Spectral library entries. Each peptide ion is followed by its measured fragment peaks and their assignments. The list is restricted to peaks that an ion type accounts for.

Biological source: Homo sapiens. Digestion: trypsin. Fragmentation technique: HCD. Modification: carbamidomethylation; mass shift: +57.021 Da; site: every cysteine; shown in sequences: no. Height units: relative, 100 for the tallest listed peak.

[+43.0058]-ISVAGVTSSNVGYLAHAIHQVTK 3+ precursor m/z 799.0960
129.102 : 71 a1 | 130.086 : 27 y1-NH3 | 147.113 : 36 y1 | 157.097 : 41 b1 | 226.119 : 63 b2-H2O
228.134 : 17 int. VAG | 244.129 : 70 b2 | 248.160 : 20 y2 | 258.145 : 19 int. SVA | 315.167 : 17 int. SVAG
325.187 : 92 b3-H2O | 343.198 : 50 b3 | 414.234 : 33 b4 | 471.256 : 26 b5 | 475.288 : 15 y4
612.347 : 38 y5 | 793.421 : 100 precursor-NH3 3+ | 796.470 : 24 y7 | 913.483 : 40 y17 2+ | 933.527 : 26 y8
991.526 : 19 y19 2+ | 1117.650 : 23 y10 | 1337.735 : 54 y12 | 1436.798 : 15 y13
ID confidence: high

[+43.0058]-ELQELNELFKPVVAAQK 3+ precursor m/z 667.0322
145.060 : 29 a1 | 147.112 : 12 y1 | 173.055 : 89 b1 | 197.128 : 26 int. PV | 215.138 : 28 int. EL-CO
225.123 : 16 int. EL-H2O | 228.133 : 15 int. LN | 242.149 : 27 int. LQ | 243.132 : 13 int. EL | 244.092 : 18 int. NE
257.160 : 10 y2-H2O | 258.107 : 15 int. QE | 258.144 : 18 a2 | 275.171 : 11 y2 | 286.139 : 22 b2
346.207 : 16 y3 | 353.181 : 12 int. LQE-H2O | 357.177 : 19 int. ELN | 371.190 : 21 int. LQE | 417.245 : 21 y4
486.220 : 10 int. ELNE | 516.314 : 14 y5 | 672.386 : 39 y12 2+ | 712.434 : 100 y7 | 728.928 : 48 y13 2+
784.943 : 13 y14-NH3 2+ | 793.450 : 85 y14 2+ | 848.470 : 15 y15-H2O 2+ | 848.967 : 62 y15-NH3 2+ | 857.482 : 44 y15 2+
914.022 : 20 y16 2+ | 914.521 : 28 y16 2+ isotope | 987.598 : 42 y9 | 1343.763 : 10 y12
ID confidence: high

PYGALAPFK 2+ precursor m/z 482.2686
120.081 : 2 Imm-F | 129.103 : 12 y1-H2O | 130.087 : 9 y1-NH3 | 136.076 : 19 Imm-Y | 147.113 : 19 y1
169.097 : 2 int. AP | 217.134 : 12 int. PF-CO | 221.093 : 3 int. YG | 233.128 : 87 a2 | 242.150 : 9 int. GAL
245.129 : 12 int. PF | 261.124 : 16 b2 | 276.172 : 3 y2-H2O | 292.128 : 7 int. YGA | 294.180 : 15 y2
313.186 : 4 int. GALA | 318.146 : 14 b3 | 361.188 : 3 a4 | 373.223 : 4 y3-H2O | 389.183 : 11 b4
391.233 : 100 y3 | 462.271 : 20 y4 | 502.265 : 3 b5 | 545.310 : 8 a6 | 573.305 : 11 b6
575.357 : 2 y5 | 646.392 : 3 y6 | 703.413 : 60 y7 | 866.471 : 39 y8
ID confidence: high